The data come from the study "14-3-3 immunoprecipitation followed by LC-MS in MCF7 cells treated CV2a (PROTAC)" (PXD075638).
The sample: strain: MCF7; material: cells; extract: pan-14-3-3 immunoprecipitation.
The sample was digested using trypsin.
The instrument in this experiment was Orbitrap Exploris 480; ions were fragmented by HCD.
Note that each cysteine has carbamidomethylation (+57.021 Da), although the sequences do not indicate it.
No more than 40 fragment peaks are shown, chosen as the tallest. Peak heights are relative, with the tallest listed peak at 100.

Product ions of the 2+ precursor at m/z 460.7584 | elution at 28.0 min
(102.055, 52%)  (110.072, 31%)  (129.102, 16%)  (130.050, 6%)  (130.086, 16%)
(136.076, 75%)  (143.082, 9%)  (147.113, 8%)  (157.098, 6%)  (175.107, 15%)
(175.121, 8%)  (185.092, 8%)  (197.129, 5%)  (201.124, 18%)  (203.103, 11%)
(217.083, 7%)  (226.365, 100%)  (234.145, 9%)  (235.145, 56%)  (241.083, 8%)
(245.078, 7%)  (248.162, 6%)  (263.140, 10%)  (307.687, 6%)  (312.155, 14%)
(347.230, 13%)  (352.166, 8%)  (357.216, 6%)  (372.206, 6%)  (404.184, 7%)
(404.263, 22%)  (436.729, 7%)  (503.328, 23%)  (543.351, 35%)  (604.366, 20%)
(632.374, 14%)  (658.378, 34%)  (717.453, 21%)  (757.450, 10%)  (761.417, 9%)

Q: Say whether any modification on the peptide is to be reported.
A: No, none.

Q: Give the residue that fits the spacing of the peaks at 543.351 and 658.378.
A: The separation is 115.027, consistent with aspartate (D) at residue mass 115.027.

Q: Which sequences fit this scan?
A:
  YVDPVISK - near certain

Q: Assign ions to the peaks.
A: 147.113 y(1) | 234.145 y(2) | 347.230 y(3) | 543.351 y(5) | 658.378 y(6) | 757.450 y(7) | 263.140 b(2) | 129.102 y(1)-H2O | 130.086 y(1)-NH3 | 235.145 a(2) | 312.155 VDP internal | 136.076 immonium Y
Likely also present: SMHNVTHNLEEDEEEVTKR (5+, m/z 460.22): 175.121 y(1) | 404.263 y(3) | 503.328 y(4) | 632.374 y(5) | 761.417 y(6)